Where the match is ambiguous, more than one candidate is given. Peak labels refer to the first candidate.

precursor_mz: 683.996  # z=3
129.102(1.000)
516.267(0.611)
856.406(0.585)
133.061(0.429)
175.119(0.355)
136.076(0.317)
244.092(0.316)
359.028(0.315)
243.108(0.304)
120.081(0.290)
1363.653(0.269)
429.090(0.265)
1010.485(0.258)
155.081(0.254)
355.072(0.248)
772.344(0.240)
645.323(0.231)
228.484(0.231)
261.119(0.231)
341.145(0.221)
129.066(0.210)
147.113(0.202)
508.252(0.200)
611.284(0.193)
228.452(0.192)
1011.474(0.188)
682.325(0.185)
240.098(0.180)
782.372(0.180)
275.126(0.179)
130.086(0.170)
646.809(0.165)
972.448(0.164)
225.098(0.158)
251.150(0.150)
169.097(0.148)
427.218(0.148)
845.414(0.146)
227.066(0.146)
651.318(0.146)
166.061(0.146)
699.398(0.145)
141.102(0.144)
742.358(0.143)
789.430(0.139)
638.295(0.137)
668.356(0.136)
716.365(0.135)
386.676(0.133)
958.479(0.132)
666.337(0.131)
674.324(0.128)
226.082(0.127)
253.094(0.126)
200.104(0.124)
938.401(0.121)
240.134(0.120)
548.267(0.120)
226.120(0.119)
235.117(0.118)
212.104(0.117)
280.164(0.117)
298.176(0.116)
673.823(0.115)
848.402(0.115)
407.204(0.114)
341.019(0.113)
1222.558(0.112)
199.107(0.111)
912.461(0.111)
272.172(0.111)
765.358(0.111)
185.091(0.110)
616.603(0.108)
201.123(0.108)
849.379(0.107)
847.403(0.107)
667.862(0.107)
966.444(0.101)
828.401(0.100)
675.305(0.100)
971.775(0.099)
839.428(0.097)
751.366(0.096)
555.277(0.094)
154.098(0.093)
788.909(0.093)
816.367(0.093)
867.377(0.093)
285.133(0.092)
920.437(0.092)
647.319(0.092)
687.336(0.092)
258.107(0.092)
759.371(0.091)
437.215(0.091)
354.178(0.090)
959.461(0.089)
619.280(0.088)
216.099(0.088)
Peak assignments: 133.061: y1 +N | 261.119: y2 +Q | 687.336: y6 | 275.126: b2 +HH | 516.267: b4 +LQ | 742.358: b6 +PE | 856.406: b7 +N | 1010.485: b9 +PG | 611.284: b12(2+) +PGG | 646.809: b13(2+) +A | 1363.653: b14 +A | 682.325: b14(2+) | 959.461: b19(2+) | 243.108: y2-H2O | 244.092: y2-NH3 | 638.295: b13-NH3(2+) | 673.823: b14-NH3(2+) | 765.358: b16-H2O(2+) | 200.104: int(GAA) | 212.104: int(GPG) | 240.134: int(AAP) | 280.164: int(PSL-H2O) | 298.176: int(PSL) | 341.145: int(PEN) | 354.178: int(PGGAA) | 427.218: int(PSLE) | 437.215: int(PGPGGA) | 555.277: int(PSLEQ) | 674.324: b14-NH3(2+) iso1
Putative peptide: HHLQPENPGPGGAAPSLEQN [near certain, 99%]
Modified residues: none
Chemical formula: C87H132N28O30
Calculated monoisotopic mass: 2048.9664 Da
Share of listed intensity explained: 34%
Bonds covered: 10 of 19
Protein: Ribosomal RNA processing protein 1 homolog B (RRP1B, Q14684)
Precursor neutral mass: 2048.966 Da
Termini: one end was not made by the enzyme

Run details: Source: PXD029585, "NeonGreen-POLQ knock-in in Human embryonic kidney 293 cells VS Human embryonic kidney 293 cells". Derived from Homo sapiens. Sample details: strain: HEK-293T; material: nuclear extract; extract: mNeonGreen-Trap immunoprecipitation. The proteins were cleaved with trypsin. These are HCD spectra acquired on Orbitrap Exploris 480.